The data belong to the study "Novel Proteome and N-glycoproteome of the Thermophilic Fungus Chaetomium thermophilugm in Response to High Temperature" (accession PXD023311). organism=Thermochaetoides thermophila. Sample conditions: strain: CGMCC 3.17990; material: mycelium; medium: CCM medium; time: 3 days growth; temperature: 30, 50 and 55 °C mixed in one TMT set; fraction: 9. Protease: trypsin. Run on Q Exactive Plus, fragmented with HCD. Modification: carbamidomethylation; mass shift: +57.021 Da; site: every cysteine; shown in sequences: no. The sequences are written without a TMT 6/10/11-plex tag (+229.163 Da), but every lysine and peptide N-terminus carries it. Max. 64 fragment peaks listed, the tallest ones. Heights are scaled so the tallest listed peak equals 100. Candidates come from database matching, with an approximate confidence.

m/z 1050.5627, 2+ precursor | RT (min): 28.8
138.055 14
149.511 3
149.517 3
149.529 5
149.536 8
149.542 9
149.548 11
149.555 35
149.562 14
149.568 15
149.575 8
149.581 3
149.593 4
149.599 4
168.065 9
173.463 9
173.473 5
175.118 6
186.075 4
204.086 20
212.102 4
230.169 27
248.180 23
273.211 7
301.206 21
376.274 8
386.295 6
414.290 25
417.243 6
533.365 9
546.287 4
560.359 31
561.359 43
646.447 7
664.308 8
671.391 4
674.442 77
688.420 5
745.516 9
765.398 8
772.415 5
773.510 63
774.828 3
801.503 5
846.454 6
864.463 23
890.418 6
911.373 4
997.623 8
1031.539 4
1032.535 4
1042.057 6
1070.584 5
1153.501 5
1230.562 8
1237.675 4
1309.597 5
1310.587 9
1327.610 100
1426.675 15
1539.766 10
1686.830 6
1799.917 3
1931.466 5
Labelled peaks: 175.118 y1 +R, 417.243 y3 +LE, 546.287 y4 +E, 890.418 y7 +SQE, 1230.562 y10 +PNE, 1327.610 y11 +P, 664.308 y11++, 1426.675 y12 +V, 1539.766 y13 +L, 1686.830 y14 +F, 1799.917 y15 +L, 301.206 b1 +A, 414.290 b2 +L, 561.359 b3 +F, 674.442 b4 +L, 773.510 b5 +V, 1309.597 y11-H2O, 1310.587 y11-NH3, 273.211 a1, 386.295 a2, 533.365 a3, 646.447 a4, 745.516 a5, 212.102 internal-PN, 230.169 tag ion
Possible identities:
* ALFLVPPNESQEELER: 99%
Theoretical neutral mass: 2099.1102 Da; Precursor mass error: +0.3 ppm; Organism: Chaetomium thermophilum; Neutral mass: 2099.111 Da; Stretches of unproven order: P7-E9, S10-E12, L14-E15